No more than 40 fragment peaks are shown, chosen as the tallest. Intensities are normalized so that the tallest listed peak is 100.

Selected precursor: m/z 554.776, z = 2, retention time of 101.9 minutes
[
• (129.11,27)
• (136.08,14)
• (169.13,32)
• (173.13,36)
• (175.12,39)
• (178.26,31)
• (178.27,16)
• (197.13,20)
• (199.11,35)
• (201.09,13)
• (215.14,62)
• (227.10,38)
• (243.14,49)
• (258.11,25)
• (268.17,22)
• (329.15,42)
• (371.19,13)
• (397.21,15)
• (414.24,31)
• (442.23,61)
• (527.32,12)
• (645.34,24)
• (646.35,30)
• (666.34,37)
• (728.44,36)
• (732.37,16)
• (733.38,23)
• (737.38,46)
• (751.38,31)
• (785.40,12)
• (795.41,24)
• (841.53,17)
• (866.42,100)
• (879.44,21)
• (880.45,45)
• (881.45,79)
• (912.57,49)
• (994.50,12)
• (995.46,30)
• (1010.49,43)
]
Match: LEEAGTWFR
Probability: 0.99
Molecular formula: C51H73N13O15 | Theoretical neutral mass: 1107.5349 Da | Taxon: Rhizobium etli | Residues the ladder does not order: G5-F8
Peak labels:
- 175.12: y1
- 666.34: y5
- 737.38: y6
- 866.42: y7
- 995.46: y8
- 243.14: b2
- 215.14: a2
- 258.11: internal EAG

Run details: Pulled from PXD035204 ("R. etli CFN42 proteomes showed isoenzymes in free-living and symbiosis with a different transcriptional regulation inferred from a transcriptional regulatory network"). Sample: Rhizobium etli CFN 42. Protein cleavage by trypsin. Peptides were fragmented with HCD and the spectra were recorded on LTQ.